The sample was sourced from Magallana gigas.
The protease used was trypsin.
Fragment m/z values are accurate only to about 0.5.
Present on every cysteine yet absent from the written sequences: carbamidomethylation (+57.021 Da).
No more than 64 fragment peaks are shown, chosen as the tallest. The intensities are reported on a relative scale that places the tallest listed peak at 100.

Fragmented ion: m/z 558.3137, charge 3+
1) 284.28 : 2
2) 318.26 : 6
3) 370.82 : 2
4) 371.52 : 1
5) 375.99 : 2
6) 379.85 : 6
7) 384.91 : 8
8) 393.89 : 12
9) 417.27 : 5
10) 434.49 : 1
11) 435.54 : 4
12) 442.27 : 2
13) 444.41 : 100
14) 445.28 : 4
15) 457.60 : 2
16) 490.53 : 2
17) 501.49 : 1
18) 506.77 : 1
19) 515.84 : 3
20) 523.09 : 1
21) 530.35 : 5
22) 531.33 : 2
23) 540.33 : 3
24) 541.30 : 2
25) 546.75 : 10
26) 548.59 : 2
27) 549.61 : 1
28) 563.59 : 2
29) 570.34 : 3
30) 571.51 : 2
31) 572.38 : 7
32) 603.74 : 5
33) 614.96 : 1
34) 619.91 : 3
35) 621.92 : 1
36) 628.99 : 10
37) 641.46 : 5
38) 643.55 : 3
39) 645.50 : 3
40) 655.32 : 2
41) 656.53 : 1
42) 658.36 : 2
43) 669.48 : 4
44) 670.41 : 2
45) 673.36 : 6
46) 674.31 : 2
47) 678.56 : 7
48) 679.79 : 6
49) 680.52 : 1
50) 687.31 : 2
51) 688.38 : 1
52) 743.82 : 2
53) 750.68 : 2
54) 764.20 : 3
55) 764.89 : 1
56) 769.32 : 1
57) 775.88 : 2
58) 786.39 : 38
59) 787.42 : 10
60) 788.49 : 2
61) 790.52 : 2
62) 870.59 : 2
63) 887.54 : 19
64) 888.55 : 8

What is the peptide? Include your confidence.
VKNDDTIPFLLVGNK, near certain

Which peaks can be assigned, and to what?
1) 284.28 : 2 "?"
2) 318.26 : 6 "y3"
3) 370.82 : 2 "?"
4) 371.52 : 1 "?"
5) 375.99 : 2 "?"
6) 379.85 : 6 "?"
7) 384.91 : 8 "?"
8) 393.89 : 12 "b7(2+)"
9) 417.27 : 5 "y4"
10) 434.49 : 1 "?"
11) 435.54 : 4 "?"
12) 442.27 : 2 "?"
13) 444.41 : 100 "y8(2+)"
14) 445.28 : 4 "?"
15) 457.60 : 2 "?"
16) 490.53 : 2 "?"
17) 501.49 : 1 "?"
18) 506.77 : 1 "?"
19) 515.84 : 3 "b9(2+)"
20) 523.09 : 1 "?"
21) 530.35 : 5 "y5"
22) 531.33 : 2 "y5 13C"
23) 540.33 : 3 "?"
24) 541.30 : 2 "?"
25) 546.75 : 10 "?"
26) 548.59 : 2 "?"
27) 549.61 : 1 "?"
28) 563.59 : 2 "?"
29) 570.34 : 3 "?"
30) 571.51 : 2 "?"
31) 572.38 : 7 "?"
32) 603.74 : 5 "?"
33) 614.96 : 1 "?"
34) 619.91 : 3 "?"
35) 621.92 : 1 "?"
36) 628.99 : 10 "b11(2+)"
37) 641.46 : 5 "?"
38) 643.55 : 3 "y6"
39) 645.50 : 3 "?"
40) 655.32 : 2 "?"
41) 656.53 : 1 "?"
42) 658.36 : 2 "?"
43) 669.48 : 4 "?"
44) 670.41 : 2 "?"
45) 673.36 : 6 "b6"
46) 674.31 : 2 "b6 13C"
47) 678.56 : 7 "b12(2+)"
48) 679.79 : 6 "?"
49) 680.52 : 1 "?"
50) 687.31 : 2 "?"
51) 688.38 : 1 "?"
52) 743.82 : 2 "?"
53) 750.68 : 2 "?"
54) 764.20 : 3 "?"
55) 764.89 : 1 "?"
56) 769.32 : 1 "?"
57) 775.88 : 2 "?"
58) 786.39 : 38 "b7"
59) 787.42 : 10 "?"
60) 788.49 : 2 "?"
61) 790.52 : 2 "y7"
62) 870.59 : 2 "?"
63) 887.54 : 19 "y8"
64) 888.55 : 8 "y8 13C"